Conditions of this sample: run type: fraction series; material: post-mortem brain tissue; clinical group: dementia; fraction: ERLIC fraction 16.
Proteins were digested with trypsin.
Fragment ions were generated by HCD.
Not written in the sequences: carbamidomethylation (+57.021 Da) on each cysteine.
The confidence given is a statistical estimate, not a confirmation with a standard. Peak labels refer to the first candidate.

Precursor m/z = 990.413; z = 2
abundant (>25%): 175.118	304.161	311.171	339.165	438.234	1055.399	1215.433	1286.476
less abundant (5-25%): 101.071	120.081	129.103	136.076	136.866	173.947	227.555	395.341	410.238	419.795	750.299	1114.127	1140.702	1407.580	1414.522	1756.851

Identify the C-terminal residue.
R, that is, arginine.

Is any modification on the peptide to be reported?
Yes, cyclisation to pyroglutamate on the N-terminus.

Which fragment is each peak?
y1 +R = 175.118, y2 +E = 304.161, y6 = 750.299, y9 +SSM = 1055.399, y10 +C = 1215.433, y11 +A = 1286.476, y12 +Q = 1414.522, b3 +[Gln->pyro-Glu]-QNL = 339.165, b4 +V = 438.234, a3 = 311.171, a4 = 410.238, imm. Q = 101.071

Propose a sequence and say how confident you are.
[Gln->pyro-Glu]-QNLVQQACSSMAEMDER
Confidence: 99%
Could also be: none close

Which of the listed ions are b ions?
b3 and b4.

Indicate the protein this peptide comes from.
E3 ubiquitin-protein ligase LRSAM1 (LRSAM1, Q6UWE0), residues 411 to 427.

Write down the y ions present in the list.
y1, y2, y6, y9, y10, y11 and y12.

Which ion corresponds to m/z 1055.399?
m/z 1055.399 represents y9, namely the last 9 residues (SSMAEMDER), charge 1+.